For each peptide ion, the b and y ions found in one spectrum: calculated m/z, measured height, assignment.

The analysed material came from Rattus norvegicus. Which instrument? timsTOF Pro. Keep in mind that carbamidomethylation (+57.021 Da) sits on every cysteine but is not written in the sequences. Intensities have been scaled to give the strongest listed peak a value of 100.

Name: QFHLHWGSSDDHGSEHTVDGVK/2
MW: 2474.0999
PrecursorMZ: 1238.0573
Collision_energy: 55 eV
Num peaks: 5
413.193 100 b3
663.336 47 b5
849.415 51 b6
1165.560 70 y11
1310.555 40 b11

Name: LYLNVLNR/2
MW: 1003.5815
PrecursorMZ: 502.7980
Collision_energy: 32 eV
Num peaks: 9
277.155 35 b2
289.162 23 y2
390.239 29 b3
402.246 24 y3
501.314 22 y4
603.350 27 b5
615.357 85 y5
728.441 100 y6
891.505 62 y7

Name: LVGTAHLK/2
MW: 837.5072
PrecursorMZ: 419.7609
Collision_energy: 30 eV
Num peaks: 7
260.197 52 y2
397.256 54 y3
468.293 27 y4
569.341 45 y5
579.325 27 b6
626.362 50 y6
725.430 100 y7

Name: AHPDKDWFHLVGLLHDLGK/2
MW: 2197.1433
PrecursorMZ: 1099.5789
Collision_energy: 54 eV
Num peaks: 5
317.218 100 y3
421.183 54 b4
569.304 62 y5
852.494 48 y8
1348.774 34 y12

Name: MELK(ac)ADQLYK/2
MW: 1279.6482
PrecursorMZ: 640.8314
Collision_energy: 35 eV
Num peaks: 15
261.090 33 b2
310.176 19 y2
374.174 16 b3
423.260 24 y3
544.280 30 b4
551.319 15 y4
615.317 30 b5
666.346 37 y5
737.383 100 y6
858.403 71 b7
907.488 62 y7
971.487 18 b8
1020.572 62 y8
1134.550 20 b9
1149.615 32 y9

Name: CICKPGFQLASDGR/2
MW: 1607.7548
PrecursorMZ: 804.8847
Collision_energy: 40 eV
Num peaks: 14
232.140 94 y2
274.122 26 b2
434.153 36 b3
505.237 73 y5
618.321 100 y6
716.322 76 b6
746.379 47 y7
893.448 38 y8
950.469 49 y9
991.449 77 b8
1047.522 64 y10
1104.533 53 b9
1175.617 14 y11
1335.647 48 y12